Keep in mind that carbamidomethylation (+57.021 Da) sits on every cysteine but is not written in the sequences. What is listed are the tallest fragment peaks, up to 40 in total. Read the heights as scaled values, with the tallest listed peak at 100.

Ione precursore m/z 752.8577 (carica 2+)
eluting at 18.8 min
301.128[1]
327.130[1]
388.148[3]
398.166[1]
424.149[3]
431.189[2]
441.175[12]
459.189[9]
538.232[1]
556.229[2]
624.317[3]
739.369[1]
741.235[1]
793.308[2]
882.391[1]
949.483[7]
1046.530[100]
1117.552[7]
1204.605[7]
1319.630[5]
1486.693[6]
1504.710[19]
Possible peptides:
* NADSAPPEVNSFTR - 90%
Modifications: none; Formula: C63H97N19O24; Calculated mass: 1503.6954 Da; Backbone bonds with an ion: 6 of 13
Peaks accounted for: 388.148 b4+; 431.189 a5+; 441.175 b5-H2O+; 459.189 b5+; 538.232 b6-H2O+; 556.229 b6+; 624.317 y5+; 949.483 y8+; 1046.530 y9+; 1117.552 y10+; 1204.605 y11+; 1319.630 y12+; 1504.710 p+

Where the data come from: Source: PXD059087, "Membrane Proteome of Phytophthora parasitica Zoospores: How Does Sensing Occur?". The sample material stems from Phytophthora nicotianae. Sample details: material: zoospore flagella membrane fraction; time: zoospore stage; medium: V8 liquid medium, then 2% water agar for 7 days, zoospores released in water; extract: membrane-enriched (Mem-PER), SDS-PAGE gel band in-gel tryptic digest. Cleavage enzyme: trypsin. Source instrument: timsTOF Pro.